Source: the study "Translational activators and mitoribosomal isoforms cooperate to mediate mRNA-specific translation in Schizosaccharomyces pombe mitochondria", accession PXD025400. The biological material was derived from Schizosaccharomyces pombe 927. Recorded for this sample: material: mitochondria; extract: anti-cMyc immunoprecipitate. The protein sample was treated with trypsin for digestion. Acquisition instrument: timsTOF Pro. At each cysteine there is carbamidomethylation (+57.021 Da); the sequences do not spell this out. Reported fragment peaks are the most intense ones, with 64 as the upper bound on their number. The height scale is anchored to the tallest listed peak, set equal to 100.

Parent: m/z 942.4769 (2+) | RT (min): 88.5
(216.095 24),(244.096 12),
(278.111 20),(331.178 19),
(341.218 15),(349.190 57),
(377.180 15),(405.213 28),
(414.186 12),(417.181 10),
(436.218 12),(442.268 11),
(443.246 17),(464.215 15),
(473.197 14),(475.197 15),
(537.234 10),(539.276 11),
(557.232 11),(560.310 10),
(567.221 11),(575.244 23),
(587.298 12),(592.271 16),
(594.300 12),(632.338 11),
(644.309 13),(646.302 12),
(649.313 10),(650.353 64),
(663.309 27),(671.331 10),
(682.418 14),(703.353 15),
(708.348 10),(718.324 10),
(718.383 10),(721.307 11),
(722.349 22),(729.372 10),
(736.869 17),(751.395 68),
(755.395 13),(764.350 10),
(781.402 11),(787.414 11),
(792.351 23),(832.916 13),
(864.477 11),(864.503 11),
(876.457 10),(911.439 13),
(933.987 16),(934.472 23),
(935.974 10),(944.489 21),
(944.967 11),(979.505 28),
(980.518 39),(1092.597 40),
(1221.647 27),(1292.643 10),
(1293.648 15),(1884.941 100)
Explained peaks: 278.111 b3, 349.190 a4, 377.180 b4, 405.213 y3-NH3, 436.218 a5, 443.246 int. LDLT, 464.215 b5, 575.244 b6-NH3, 592.271 b6, 632.338 y5-H2O, 650.353 y5, 663.309 b7, 751.395 y6, 792.351 b8, 864.477 y7, 979.505 y8, 1092.597 y9, 1221.647 y10
Possible sequences:
- GYGVSQAELDLTLDQFK (secure, 99%)
Formula: C84H130N20O29
Precursor error: +4.2 ppm
Bond coverage: 10 of 16
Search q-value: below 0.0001
Precursor neutral mass: 1882.939 Da
Stretches of unproven order: G1-G3, L13-K17